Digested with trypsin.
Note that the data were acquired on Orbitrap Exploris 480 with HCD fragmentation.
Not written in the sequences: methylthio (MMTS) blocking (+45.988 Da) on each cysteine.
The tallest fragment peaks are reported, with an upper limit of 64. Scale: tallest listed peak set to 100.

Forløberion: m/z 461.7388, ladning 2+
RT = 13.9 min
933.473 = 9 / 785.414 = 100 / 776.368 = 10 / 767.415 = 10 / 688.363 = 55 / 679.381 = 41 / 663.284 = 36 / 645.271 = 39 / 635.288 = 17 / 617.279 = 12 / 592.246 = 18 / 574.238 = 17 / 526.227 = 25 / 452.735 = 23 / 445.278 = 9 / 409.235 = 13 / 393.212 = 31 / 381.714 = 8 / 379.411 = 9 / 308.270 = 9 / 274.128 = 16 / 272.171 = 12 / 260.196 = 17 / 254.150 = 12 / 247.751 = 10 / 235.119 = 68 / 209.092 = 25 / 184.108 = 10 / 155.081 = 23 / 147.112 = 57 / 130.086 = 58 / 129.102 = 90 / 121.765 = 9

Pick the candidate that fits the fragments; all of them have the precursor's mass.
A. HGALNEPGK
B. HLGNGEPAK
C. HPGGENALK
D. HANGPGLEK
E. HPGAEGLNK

The peptide is HPGGENALK (C). Per candidate, the matched b and y ions number 4 for A, 4 for B, 10 for C, 4 for D and 6 for E.

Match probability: 99%
What each peak is: 129.102 -> y1-H2O; 130.086 -> y1-NH3; 147.112 -> y1; 155.081 -> int PG; 235.119 -> b2; 260.196 -> y2; 274.128 -> b3-H2O; 393.212 -> y8²⁺; 445.278 -> y4; 452.735 -> p-H2O²⁺; 526.227 -> int PGGENA; 574.238 -> b6-H2O; 592.246 -> b6; 635.288 -> a7; 645.271 -> b7-H2O; 663.284 -> b7; 688.363 -> y7; 776.368 -> b8; 785.414 -> y8